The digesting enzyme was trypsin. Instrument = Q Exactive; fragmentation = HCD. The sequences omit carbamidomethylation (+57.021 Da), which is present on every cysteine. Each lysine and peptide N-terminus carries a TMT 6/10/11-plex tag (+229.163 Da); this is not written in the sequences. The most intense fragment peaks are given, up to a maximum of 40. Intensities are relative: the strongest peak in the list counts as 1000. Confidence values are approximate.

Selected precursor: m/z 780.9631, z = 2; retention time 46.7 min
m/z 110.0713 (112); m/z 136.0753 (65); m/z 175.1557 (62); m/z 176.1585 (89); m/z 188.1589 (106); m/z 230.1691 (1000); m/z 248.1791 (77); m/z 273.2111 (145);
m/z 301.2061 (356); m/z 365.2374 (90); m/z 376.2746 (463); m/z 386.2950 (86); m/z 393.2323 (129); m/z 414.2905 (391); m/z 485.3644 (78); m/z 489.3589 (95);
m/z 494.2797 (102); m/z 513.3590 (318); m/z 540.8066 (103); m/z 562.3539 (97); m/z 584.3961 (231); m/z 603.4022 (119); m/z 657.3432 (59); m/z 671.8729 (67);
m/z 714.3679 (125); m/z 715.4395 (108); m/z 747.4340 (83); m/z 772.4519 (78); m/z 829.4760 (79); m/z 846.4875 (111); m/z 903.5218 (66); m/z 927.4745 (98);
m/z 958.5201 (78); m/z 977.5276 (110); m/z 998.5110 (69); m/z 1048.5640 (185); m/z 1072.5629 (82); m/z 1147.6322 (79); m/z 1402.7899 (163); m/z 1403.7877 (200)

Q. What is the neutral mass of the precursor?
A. With 1.00728 as the proton mass, (m/z − 1.00728) × 2 = 1559.912 Da.

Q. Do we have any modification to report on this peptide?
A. No, none to report.

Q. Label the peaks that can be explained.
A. 230.1691: tag ion; 273.2111: a1; 301.2061: b1; 376.2746: y1; 386.2950: a2; 414.2905: b2; 485.3644: a3; 489.3589: y2; 513.3590: b3; 584.3961: b4; 603.4022: y3; 715.4395: b5; 772.4519: precursor-NH3++; 829.4760: b6; 846.4875: y5; 958.5201: b7; 977.5276: y6; 1048.5640: y7; 1072.5629: b8; 1147.6322: y8

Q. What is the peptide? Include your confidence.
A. ALVAMNENLK
Confidence: almost certain
Close rivals: n/a

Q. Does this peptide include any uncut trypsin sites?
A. Missed sites: 0.

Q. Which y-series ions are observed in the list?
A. y1, y2, y3, y5, y6, y7 and y8.

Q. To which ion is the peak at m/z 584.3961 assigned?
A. The signal at m/z 584.3961 is annotated b4: the first 4 residues (ALVA), charge 1+.